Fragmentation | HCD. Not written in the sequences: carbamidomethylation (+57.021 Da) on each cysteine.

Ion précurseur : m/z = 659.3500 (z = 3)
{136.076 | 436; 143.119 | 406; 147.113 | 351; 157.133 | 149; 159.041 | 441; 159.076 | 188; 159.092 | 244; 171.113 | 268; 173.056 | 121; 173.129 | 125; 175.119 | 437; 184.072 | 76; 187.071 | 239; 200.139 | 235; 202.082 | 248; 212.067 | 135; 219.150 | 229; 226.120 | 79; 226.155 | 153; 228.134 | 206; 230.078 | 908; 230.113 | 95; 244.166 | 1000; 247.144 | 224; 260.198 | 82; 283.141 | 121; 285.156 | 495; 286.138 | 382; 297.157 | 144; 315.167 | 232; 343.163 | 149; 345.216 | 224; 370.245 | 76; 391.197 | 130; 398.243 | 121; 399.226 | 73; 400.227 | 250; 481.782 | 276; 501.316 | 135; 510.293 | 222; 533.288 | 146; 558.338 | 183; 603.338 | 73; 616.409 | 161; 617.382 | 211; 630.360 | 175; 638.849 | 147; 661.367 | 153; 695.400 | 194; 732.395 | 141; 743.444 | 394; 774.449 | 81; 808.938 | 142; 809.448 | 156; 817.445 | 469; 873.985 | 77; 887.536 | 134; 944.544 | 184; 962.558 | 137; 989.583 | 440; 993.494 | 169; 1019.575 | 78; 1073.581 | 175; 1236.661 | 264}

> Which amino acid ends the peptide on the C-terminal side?
K, lysine.

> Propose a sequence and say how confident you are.
1. (carb)-DALGLNIYEKDDKLTPK (near certain)

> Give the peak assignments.
  147.113 y1
  244.166 y2
  345.216 y3
  944.544 y8
  1073.581 y9
  1236.661 y10
  732.395 y12++
  817.445 y14++
  873.985 y15++
  159.041 b1
  230.078 b2
  343.163 b3
  226.155 y2-H2O
  808.938 y14-NH3++
  212.067 b2-H2O
  202.082 a2
  315.167 a3
  285.156 internal-GLN
  391.197 internal-NIY
  398.243 internal-LGLN
  136.076 imm. Y

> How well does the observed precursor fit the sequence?
The error is +1.0 ppm, given a calculated m/z of 659.3494.